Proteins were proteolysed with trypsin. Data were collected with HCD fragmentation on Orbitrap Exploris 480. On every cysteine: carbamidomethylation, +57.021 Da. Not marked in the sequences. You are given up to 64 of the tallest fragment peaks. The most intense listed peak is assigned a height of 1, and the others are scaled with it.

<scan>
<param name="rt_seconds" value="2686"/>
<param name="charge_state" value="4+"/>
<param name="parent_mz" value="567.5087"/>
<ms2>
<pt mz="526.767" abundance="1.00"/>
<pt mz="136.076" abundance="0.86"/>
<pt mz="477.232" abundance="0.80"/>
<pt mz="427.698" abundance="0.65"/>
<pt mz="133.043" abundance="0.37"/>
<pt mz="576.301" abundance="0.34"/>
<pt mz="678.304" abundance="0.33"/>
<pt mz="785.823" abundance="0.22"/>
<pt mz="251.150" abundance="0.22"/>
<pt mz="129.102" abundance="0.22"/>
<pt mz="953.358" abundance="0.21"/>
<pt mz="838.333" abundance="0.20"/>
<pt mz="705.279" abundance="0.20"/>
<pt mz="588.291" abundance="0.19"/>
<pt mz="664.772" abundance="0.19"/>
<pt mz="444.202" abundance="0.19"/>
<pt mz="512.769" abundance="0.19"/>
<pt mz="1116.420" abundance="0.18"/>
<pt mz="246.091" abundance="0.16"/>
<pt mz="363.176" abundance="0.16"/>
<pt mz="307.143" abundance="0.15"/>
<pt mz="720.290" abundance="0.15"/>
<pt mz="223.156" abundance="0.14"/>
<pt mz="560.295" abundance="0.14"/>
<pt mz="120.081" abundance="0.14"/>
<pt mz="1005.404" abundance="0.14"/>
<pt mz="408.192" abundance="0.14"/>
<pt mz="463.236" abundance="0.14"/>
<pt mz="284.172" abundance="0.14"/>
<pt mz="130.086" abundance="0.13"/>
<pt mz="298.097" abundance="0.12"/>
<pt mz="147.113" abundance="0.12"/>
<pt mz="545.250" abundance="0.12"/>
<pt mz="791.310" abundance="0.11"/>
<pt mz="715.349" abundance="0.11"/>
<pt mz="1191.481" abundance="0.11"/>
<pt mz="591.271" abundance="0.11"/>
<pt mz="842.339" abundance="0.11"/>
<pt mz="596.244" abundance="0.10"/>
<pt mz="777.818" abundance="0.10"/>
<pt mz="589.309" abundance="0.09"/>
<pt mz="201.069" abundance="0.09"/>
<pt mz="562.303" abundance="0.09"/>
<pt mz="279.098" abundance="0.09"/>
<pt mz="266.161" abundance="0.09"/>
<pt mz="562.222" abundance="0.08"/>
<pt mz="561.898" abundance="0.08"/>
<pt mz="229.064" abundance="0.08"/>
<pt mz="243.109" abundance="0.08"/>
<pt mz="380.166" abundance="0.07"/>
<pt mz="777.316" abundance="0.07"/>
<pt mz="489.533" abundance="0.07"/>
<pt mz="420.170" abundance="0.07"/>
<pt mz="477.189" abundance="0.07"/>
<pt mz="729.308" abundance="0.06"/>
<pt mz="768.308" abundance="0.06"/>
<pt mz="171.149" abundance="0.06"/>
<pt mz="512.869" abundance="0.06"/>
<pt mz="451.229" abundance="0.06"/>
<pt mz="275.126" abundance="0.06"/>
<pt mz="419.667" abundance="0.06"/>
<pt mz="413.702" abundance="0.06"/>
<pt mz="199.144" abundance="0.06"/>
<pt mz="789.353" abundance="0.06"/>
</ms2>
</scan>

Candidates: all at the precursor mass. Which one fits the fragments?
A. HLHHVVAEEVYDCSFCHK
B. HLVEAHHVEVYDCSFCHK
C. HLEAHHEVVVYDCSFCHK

Answer: C, HLEAHHEVVVYDCSFCHK. The number of matched b and y ions is 15 for A, 15 for B and 19 for C.

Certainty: 0.99
Peak annotations: y1 = 147.113, y2 = 284.172, y3 = 444.202, y4 = 591.271, y5 = 678.304, y6 = 838.333, y6^2+ = 419.667, y7 = 953.358, y7^2+ = 477.189, y8 = 1116.420, b2 = 251.150, b4 = 451.229, b5 = 588.291, b6^2+ = 363.176, b7^2+ = 427.698, b8^2+ = 477.232, b9^2+ = 526.767, b10^2+ = 576.301, b12^2+ = 715.349, y1-H2O = 129.102, y1-NH3 = 130.086, y2-H2O = 266.161, a2 = 223.156, a5 = 560.295, internal VV-CO = 171.149, internal VV = 199.144, internal HH = 275.126, internal YD = 279.098, internal CH = 298.097, F immonium = 120.081, C(cam) immonium = 133.043, Y immonium = 136.076